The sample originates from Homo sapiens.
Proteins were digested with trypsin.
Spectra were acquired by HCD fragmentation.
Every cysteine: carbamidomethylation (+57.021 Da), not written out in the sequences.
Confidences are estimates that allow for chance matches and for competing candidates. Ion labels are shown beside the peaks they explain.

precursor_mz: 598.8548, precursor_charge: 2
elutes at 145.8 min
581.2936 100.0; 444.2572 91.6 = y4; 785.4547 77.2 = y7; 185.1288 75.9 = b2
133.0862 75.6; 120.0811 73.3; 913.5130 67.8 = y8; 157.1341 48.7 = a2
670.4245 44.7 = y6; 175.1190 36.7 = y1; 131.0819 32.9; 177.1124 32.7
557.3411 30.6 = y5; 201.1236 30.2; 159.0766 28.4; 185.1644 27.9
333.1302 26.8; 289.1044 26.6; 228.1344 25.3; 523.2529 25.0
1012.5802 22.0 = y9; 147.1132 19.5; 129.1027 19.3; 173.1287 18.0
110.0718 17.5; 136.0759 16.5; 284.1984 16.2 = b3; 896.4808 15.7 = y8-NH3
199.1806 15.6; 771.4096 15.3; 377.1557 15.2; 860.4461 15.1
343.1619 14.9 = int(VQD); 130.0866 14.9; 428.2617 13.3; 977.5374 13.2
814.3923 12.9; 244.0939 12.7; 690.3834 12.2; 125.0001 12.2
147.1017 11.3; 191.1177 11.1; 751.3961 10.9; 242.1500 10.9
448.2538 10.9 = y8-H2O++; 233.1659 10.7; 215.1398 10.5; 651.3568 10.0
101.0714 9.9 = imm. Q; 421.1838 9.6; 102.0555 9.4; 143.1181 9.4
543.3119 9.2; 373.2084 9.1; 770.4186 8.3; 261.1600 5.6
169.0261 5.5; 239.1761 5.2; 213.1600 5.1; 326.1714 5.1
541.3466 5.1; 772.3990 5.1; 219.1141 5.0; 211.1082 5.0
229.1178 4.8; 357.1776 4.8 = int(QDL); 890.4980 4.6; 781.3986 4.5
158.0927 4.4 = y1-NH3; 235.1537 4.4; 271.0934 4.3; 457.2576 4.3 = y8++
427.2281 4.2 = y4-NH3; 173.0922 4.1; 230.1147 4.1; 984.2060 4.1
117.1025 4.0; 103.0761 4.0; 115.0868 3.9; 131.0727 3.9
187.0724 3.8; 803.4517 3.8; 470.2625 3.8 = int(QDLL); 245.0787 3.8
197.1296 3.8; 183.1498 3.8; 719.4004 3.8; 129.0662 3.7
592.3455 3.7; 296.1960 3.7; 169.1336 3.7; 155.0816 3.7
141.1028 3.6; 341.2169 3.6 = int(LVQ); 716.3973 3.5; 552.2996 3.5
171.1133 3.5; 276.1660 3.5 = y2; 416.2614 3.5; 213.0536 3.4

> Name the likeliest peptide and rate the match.
ALVQDLLPATR [0.99]

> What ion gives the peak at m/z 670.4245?
It is y6 at m/z 670.4245: the last 6 residues (LLPATR), charge 1+.

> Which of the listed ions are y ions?
y1, y2, y4, y5, y6, y7, y8 and y9.

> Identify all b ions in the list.
b2 and b3.

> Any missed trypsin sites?
The peptide contains none.